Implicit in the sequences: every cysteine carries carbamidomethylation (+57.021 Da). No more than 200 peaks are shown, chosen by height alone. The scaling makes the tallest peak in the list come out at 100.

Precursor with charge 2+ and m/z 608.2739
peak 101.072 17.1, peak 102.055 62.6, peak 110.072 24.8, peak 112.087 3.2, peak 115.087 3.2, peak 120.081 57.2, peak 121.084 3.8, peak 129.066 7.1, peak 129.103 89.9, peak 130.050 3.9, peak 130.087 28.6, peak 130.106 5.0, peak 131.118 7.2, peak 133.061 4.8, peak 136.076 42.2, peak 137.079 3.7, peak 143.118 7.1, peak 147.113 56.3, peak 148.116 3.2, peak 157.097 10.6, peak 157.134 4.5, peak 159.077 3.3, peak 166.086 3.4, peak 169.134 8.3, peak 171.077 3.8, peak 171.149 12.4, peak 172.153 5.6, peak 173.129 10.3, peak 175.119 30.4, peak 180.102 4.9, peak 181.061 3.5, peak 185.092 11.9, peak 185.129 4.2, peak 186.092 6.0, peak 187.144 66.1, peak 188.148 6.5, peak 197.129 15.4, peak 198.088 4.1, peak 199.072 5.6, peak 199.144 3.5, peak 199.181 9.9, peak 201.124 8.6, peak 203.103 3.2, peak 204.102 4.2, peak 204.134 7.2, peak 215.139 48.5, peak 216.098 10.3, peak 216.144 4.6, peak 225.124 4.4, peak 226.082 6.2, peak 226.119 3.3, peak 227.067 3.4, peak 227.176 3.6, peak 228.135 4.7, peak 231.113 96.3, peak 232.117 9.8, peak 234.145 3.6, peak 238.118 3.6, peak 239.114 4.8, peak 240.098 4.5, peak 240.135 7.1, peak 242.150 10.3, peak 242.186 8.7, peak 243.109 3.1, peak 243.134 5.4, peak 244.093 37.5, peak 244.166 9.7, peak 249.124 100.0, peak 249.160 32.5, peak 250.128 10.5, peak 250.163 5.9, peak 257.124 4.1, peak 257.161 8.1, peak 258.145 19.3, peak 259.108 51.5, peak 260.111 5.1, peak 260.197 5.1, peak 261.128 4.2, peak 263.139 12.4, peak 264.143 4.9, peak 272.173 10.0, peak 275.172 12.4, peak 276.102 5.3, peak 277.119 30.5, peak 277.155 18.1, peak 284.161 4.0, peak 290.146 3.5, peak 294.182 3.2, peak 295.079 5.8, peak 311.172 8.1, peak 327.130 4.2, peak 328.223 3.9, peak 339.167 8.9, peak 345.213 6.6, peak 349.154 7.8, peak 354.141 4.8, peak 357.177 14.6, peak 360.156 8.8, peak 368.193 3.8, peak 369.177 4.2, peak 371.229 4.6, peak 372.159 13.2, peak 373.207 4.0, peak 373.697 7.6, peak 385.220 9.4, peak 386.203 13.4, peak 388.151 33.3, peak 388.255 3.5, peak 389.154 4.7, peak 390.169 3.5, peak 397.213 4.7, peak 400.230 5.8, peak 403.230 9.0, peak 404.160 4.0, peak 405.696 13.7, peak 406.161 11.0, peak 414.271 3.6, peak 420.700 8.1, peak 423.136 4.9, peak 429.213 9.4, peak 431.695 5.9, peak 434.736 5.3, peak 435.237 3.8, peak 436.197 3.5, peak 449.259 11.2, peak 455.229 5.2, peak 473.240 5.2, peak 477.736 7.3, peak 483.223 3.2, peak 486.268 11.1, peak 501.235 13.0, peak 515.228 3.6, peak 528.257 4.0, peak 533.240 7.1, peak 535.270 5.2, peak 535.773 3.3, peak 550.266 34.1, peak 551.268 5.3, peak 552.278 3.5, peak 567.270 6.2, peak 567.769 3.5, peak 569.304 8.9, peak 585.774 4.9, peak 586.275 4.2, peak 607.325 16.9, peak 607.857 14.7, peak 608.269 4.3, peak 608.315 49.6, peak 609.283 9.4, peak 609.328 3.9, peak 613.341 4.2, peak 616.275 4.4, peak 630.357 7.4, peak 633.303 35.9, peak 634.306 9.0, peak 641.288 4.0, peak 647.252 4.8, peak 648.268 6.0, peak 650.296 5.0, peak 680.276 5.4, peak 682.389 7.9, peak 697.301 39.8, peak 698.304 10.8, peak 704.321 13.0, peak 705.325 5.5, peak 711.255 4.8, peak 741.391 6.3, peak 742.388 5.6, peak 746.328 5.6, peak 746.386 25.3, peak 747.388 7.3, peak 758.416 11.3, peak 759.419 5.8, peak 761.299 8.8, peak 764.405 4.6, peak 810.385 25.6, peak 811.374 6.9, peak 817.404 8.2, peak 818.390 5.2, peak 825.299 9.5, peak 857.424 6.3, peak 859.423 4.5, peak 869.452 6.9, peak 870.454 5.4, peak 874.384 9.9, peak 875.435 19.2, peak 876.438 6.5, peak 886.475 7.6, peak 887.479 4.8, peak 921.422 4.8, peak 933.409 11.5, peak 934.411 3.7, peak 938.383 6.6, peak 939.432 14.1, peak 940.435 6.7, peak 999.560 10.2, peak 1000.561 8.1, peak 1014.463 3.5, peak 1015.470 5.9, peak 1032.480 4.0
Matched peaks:
y1 +K	147.113
y2 +Q	275.172
y3 +Q	403.230
y4 +M(+15.99)	550.266
y5 +M(+15.99)	697.301
y5^2	349.154
y6 +L	810.385
y6^2	405.696
y7 +E	939.432
b2 +EF	277.119
b3 +E	406.161
y1-18	129.103
y1-17	130.087
y2-18	257.161
y2-17	258.145
y3-18	385.220
y3-17	386.203
y4-64	486.268
y4-17	533.240
y5-64	633.303
y5-17	680.276
y6-64	746.386
y6-64^2	373.697
y7-64	875.435
y7-18	921.422
b2-18	259.108
b3-18	388.151
b4-18	501.235
b5-18	648.268
a1	102.055
a2	249.124
internal ELM(+15.99)-18	372.159
internal ELM(+15.99)	390.169
internal M(+15.99)QQ	404.160
internal M(+15.99)M(+15.99)Q	423.136
Q immonium	101.072
F immonium	120.081
F immonium+i	121.084
y1-18+i	130.106
y1+i	148.116
a2+i	250.128
b2-18+i	260.111
b3-18+i	389.154
y4+i	551.268
y5-64+i	634.306
y5+i	698.304
y6-64+i	747.388
y7-64+i	876.438
y7+i	940.435
Best hit: EFELM(+15.99)M(+15.99)QQK (confidence 99%)
Molecular formula: C51H82N12O18S2; Theoretical neutral mass: 1214.5311 Da; Backbone bonds with an ion: 7 of 8; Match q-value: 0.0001; Source protein: Guanylate-binding protein 2 (Gbp2, Q9Z0E6); Species: Mus musculus; Neutral mass: 1214.533 Da; Residues whose order the peaks leave open: E1-F2

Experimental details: Species: Mus musculus. The study maps proteins near the Toxoplasma gondii parasitophorous vacuole membrane in infected mouse bone marrow-derived dendritic cells primed in different ways (unprimed, Pam3CSK4, IFN gamma, IFN gamma plus Pam3CSK4). Vacuole membrane regions or GBP2-positive vacuole regions were photo-biotinylated by AutoSTOMP, enriched and identified by label-free proteomics. Only one run is deposited here. Methanol-fixed infected cells (2 h post-infection) stained for GBP2 and T. gondii; AutoSTOMP 2-photon photo-biotinylation of target regions; urea/SDS lysis, streptavidin bead enrichment, SDS elution, trypsin digestion; label-free LC-MS/MS on Q Exactive HF. enzyme=trypsin. Spectra were acquired by HCD fragmentation; the instrument was Q Exactive HF.